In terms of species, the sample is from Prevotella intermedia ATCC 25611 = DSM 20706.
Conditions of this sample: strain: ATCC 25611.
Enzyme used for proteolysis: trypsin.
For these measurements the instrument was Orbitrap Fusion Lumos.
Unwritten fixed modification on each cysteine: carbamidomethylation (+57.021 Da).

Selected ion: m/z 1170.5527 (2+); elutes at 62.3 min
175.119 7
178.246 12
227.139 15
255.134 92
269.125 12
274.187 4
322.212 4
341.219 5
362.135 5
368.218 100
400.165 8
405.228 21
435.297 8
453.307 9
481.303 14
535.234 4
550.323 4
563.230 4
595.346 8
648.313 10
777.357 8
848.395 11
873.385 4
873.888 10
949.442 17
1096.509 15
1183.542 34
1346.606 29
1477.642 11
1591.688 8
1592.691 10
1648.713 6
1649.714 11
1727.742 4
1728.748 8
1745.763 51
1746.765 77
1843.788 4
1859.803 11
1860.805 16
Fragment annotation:
b3: 368.218
b2: 255.134
y15 iso1: 1746.765
y15: 1745.763
y10: 1183.542
y11: 1346.606
y3: 405.228
y8: 949.442
y16 iso1: 1860.805
a2: 227.139
y9: 1096.509
b4: 481.303
int(NPG): 269.125
y14 iso1: 1649.714
y7: 848.395
y16: 1859.803
y12: 1477.642
y5: 648.313
y13 iso1: 1592.691
a4: 453.307
y15-NH3: 1728.748
y6: 777.357
b5: 595.346
int(PGNM): 400.165
y13: 1591.688
y1: 175.119
y14: 1648.713
int(LLN): 341.219
int(PGNMY): 563.230
y15 2+: 873.385
y2: 274.187
y15-H2O: 1727.742
Possible identities:
#1 [Delta:H(2)C(2)]-IDLLNPGNMYSFTAEQDMVR: 90%
Mods: an acetaldehyde adduct on the N-terminus | Mass error: -0.8 ppm | Bonds covered: 17 of 19 | Observed mass: 2339.091 Da | Order not shown by the fragments: I1-D2, Q16-D17